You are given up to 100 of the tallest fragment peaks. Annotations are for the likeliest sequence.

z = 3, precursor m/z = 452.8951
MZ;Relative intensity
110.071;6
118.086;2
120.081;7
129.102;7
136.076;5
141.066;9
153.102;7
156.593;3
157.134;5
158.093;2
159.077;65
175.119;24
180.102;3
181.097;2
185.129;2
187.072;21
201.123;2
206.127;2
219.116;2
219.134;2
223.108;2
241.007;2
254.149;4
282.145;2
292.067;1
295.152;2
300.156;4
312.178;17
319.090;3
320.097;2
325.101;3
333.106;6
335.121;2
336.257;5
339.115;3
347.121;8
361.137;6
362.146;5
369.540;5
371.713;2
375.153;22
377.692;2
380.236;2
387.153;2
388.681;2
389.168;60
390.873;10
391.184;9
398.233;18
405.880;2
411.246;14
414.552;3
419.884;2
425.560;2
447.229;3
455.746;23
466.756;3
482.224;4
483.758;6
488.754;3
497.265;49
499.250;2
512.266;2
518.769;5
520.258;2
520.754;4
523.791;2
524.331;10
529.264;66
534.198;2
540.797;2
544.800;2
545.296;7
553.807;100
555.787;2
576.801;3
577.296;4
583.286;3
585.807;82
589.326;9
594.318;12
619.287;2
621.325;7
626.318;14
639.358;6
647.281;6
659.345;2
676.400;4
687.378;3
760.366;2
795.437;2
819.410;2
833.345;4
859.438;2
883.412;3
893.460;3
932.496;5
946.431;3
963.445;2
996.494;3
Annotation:
175.119: y1
312.178: y2
156.593: y2 2+
411.246: y3
206.127: y3 2+
524.331: y4
639.358: y5
398.233: y6 2+
455.746: y7 2+
529.264: y8 2+
585.807: y9 2+
390.873: y9 3+
621.325: y10 2+
414.552: y10 3+
187.072: b2
300.156: b3
833.345: b7
946.431: b8
158.093: y1-NH3
295.152: y2-NH3
893.460: y7-NH3
447.229: y7-NH3 2+
497.265: y8-CH4SO 2+
520.258: y8-H2O 2+
520.754: y8-NH3 2+
553.807: y9-CH4SO 2+
576.801: y9-H2O 2+
577.296: y9-NH3 2+
589.326: y10-CH4SO 2+
282.145: b3-H2O
159.077: a2
157.134: internal-AL-CO
185.129: internal-AL
534.198: internal-M[Oxidation]DRD
110.071: Imm-H
Candidate: DALM[Oxidation]DRDLVHR [high, 99%]
Mods: oxidation on M4 | Precursor mass error: +1.4 ppm | Bond coverage: 10 of 10 | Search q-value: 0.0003 | Protein: Splicing factor 3B subunit 1 (SF3B1, O75533) | Measured neutral mass: 1355.663 Da | Residues whose order the peaks leave open: none

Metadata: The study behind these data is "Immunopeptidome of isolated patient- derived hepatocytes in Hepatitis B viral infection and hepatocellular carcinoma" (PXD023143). Organism(s): Homo sapiens. Recorded for this sample: extract: HLA-I bound peptides (immunoprecipitation). These are peptides measured without any protease digest. Fragmentation by HCD; spectra measured on Orbitrap Fusion Lumos.